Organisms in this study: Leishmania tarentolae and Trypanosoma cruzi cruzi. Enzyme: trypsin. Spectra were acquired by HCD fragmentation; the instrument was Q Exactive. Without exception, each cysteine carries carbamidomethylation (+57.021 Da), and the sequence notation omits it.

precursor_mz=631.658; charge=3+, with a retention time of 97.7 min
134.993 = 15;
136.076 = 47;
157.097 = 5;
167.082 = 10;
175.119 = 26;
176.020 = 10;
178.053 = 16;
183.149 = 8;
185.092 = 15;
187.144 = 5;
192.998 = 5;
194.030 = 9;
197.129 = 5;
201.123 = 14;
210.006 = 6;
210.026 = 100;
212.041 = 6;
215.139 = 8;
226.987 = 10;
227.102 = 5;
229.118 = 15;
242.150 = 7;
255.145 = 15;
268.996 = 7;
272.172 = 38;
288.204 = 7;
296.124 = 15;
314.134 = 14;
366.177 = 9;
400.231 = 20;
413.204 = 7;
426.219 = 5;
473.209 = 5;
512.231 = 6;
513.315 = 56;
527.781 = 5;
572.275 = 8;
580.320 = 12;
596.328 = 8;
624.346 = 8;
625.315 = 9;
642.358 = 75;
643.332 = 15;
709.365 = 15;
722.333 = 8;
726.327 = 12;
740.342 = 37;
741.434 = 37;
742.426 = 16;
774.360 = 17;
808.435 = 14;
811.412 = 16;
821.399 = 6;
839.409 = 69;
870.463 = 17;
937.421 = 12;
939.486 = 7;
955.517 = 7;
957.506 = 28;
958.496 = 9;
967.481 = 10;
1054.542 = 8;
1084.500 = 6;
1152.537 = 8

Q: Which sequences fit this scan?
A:
  LTCHLDVPSEVELQPR - 0.99

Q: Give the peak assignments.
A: internal PS-CO = 157.097 | internal PS-H2O = 167.082 | y1 = 175.119 | internal PS = 185.092 | a2 = 187.144 | b2-H2O = 197.129 | internal LD-CO = 201.123 | b2 = 215.139 | internal LD = 229.118 | internal LQ = 242.150 | y2-NH3 = 255.145 | y2 = 272.172 | internal PSE-H2O = 296.124 | internal PSE = 314.134 | internal HLD = 366.177 | y3 = 400.231 | internal VPSE = 413.204 | b4 = 512.231 | y4 = 513.315 | y9²⁺ = 527.781 | y5-H2O = 624.346 | b5 = 625.315 | y5 = 642.358 | b6-H2O = 722.333 | b6 = 740.342 | y6 = 741.434 | a7 = 811.412 | b7-H2O = 821.399 | b7 = 839.409 | y7 = 870.463 | y8-H2O = 939.486 | y8 = 957.506 | b10 = 1152.537

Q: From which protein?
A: tRNA pseudouridine synthase A-like protein (LtaPh_1909300, A0A640KFM5, Leishmania tarentolae), residues 371 to 386.